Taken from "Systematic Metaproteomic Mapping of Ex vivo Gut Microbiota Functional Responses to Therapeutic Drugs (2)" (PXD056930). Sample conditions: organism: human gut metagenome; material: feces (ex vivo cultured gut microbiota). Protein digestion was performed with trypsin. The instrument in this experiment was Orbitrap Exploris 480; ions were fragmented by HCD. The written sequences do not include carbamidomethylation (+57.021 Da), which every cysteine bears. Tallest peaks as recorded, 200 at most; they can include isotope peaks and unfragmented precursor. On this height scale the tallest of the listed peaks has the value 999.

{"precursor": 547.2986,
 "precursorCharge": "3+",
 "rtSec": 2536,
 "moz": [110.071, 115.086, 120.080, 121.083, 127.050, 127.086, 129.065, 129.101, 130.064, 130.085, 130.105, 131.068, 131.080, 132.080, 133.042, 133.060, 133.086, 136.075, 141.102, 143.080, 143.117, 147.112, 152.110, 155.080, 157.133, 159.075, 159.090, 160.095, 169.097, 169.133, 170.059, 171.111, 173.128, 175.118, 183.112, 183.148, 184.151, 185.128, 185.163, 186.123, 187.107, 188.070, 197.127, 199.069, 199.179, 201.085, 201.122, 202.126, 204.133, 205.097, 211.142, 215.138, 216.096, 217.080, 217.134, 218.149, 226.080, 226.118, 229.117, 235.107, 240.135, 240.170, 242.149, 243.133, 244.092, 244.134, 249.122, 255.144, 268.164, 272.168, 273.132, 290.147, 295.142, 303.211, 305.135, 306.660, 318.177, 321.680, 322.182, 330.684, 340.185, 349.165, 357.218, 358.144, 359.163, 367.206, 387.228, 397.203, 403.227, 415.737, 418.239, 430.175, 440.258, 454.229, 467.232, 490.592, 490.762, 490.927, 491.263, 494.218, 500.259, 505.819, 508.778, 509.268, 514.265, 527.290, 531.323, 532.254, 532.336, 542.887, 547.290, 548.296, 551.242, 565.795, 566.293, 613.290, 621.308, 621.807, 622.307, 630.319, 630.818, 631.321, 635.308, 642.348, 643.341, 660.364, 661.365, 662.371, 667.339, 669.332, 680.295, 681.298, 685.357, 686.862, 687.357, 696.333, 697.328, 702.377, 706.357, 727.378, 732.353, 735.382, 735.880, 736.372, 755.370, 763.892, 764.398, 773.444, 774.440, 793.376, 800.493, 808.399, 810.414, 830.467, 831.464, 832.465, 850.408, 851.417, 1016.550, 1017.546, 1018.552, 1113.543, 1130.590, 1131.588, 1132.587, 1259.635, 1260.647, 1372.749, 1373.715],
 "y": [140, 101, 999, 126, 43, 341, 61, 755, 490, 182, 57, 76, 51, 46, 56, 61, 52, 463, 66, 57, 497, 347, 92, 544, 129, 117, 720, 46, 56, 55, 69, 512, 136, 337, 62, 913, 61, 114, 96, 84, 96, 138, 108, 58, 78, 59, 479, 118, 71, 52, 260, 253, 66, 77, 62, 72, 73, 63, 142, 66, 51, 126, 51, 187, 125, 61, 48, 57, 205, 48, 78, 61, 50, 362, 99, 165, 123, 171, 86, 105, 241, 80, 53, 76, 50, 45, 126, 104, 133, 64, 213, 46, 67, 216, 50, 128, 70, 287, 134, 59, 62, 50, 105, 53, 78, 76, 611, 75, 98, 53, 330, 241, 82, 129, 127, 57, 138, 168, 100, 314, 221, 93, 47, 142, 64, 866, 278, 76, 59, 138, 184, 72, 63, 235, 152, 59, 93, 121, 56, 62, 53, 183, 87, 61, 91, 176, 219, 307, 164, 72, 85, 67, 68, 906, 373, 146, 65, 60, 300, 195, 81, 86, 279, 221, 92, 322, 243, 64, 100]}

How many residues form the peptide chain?
14 amino acid residues.

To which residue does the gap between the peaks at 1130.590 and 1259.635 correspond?
It works out to 129.045, which fits glutamate (E) (residue mass 129.043).

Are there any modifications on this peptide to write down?
Negative.

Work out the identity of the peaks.
147.112  y1
303.211  y2
152.110  y2²⁺
418.239  y3
531.323  y4
660.364  y5
330.684  y5²⁺
773.444  y6
387.228  y6²⁺
830.467  y7
415.737  y7²⁺
1016.550  y8
508.778  y8²⁺
1130.590  y9
565.795  y9²⁺
1259.635  y10
630.319  y10²⁺
686.862  y11²⁺
735.382  y12²⁺
490.592  y12³⁺
763.892  y13²⁺
171.111  b2
268.164  b3
810.414  b7
129.101  y1-H2O
130.085  y1-NH3
642.348  y5-H2O
643.341  y5-NH3
321.680  y5-H2O²⁺
500.259  y8-NH3²⁺
621.308  y10-H2O²⁺
621.807  y10-NH3²⁺
793.376  b7-NH3
850.408  b8-NH3
143.117  a2
240.170  a3
127.086  internal GP-CO
155.080  internal GP
183.148  internal PI-CO
201.122  internal LD-CO
211.142  internal PI
215.138  internal IE-CO
216.096  internal EN-CO
226.080  internal EN-H2O
229.117  internal LD
243.133  internal IE
244.092  internal EN
340.185  internal PIE
397.203  internal GPIE
454.229  internal PIEN
697.328  internal PIENWG
159.090  immonium W
130.105  y1-H2O isotope
160.095  immonium W isotope
184.151  internal PI-CO isotope
202.126  internal LD-CO isotope
244.134  internal IE isotope
322.182  y5-H2O²⁺ isotope
566.293  y9²⁺ isotope
622.307  y10-NH3²⁺ isotope
630.818  y10²⁺ isotope
631.321  y10²⁺ 2nd isotope
661.365  y5 isotope
662.371  y5 2nd isotope
687.357  y11²⁺ isotope
735.880  y12²⁺ isotope
764.398  y13²⁺ isotope
831.464  y7 isotope
832.465  y7 2nd isotope
851.417  b8-NH3 isotope
1017.546  y8 isotope
1018.552  y8 2nd isotope
1131.588  y9 isotope
1132.587  y9 2nd isotope
1260.647  y10 isotope

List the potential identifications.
{"LGPIENWGLELDRK": 0.99}